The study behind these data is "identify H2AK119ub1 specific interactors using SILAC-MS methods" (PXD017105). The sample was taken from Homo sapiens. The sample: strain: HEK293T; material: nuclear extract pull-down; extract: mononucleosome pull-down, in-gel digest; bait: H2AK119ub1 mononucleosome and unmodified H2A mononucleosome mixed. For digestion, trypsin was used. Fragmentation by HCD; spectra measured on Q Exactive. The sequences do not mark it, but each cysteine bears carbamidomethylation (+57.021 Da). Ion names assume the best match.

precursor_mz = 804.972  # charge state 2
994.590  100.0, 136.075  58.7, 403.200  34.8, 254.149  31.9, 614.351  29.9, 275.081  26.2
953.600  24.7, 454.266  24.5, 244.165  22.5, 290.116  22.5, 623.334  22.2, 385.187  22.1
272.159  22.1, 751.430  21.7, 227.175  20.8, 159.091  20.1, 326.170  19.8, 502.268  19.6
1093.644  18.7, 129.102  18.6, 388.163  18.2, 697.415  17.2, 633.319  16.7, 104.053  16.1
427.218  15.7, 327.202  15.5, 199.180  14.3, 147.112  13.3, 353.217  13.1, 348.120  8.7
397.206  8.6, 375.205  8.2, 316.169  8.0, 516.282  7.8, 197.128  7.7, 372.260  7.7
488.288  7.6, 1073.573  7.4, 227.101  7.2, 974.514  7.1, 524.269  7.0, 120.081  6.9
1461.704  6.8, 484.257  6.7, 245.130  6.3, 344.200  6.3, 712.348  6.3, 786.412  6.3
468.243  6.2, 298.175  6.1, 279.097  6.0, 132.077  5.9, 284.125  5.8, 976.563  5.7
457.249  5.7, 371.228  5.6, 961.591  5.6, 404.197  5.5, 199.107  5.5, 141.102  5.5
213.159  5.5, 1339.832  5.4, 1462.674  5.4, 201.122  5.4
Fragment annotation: 104.053 = Imm-M | 129.102 = y1-H2O | 147.112 = y1 | 201.122 = b2 | 244.165 = y2 | 254.149 = b3-H2O | 272.159 = b3 | 290.116 = internal SAM | 298.175 = internal PVT | 316.169 = internal AML | 326.170 = internal PEV | 344.200 = internal MLV | 372.260 = y3 | 375.205 = a4 | 385.187 = b4-H2O | 403.200 = b4 | 427.218 = internal VTPE | 454.266 = internal PEVK | 488.288 = a5 | 516.282 = b5 | 524.269 = internal PVTPE | 623.334 = internal PVTPEV | 697.415 = y6 | 994.590 = y9
Candidates: {"LSAMLVPVTPEVKPK": 0.99}
Molecular formula: C74H129N17O20S | Calculated mass: 1607.9321 Da | Bond coverage: 9 of 14 | Protein match: High mobility group nucleosome-binding domain-containing protein 5 (HMGN5, P82970) | Species: Homo sapiens | Order not shown by the fragments: L1-S2, P7-T9, P10-V12